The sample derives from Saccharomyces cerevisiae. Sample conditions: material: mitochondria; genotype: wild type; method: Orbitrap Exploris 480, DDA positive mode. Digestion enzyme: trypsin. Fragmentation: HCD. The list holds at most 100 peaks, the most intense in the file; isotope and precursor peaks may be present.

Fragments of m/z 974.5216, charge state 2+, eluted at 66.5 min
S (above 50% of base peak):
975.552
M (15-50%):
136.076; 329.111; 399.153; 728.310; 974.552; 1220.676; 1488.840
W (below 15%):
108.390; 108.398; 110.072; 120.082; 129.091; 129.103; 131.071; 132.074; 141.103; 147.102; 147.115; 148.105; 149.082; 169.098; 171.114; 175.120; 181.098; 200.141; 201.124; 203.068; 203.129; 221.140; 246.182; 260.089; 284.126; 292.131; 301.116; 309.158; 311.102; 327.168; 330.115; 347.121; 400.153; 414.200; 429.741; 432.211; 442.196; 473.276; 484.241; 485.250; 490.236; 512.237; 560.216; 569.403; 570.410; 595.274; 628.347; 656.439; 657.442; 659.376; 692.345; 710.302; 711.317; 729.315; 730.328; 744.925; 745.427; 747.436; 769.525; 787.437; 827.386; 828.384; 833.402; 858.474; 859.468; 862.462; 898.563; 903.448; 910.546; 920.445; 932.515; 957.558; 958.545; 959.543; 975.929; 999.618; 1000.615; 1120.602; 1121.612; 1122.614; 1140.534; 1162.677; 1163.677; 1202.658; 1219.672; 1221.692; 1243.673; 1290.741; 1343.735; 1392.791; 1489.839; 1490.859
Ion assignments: 147.115 y1; 246.182 y2; 569.403 y5; 656.439 y6; 769.525 y7; 898.563 y8; 999.618 y9; 1162.677 y10; 1290.741 y11; 1488.840 y13; 744.925 y13 2+; 203.068 b2; 260.089 b3; 347.121 b4; 129.103 y1-H2O; 329.111 b4-H2O; 442.196 b5-H2O; 309.158 internal-PTQ-H2O; 327.168 internal-PTQ; 490.236 internal-PTQY; 136.076 immonium Y; 330.115 b4-H2O 13C; 570.410 y5 13C; 657.442 y6 13C; 745.427 y13 2+ 13C; 1000.615 y9 13C; 1163.677 y10 13C; 1489.839 y13 13C
Best match: SN[Deamidated]GSIPTQYTELSPLLVK
Estimated confidence: 98%
Runners-up: none close
Mods: deamidation on N2
Mass error: +4.4 ppm
Intensity explained: 30%
Protein match: Peptide chain release factor 1, mitochondrial (MRF1, P30775)
Protein's organism: Saccharomyces cerevisiae
Precursor neutral mass: 1947.029 Da
Residues the ladder does not order: S1-N2, P6-T7, P14-L16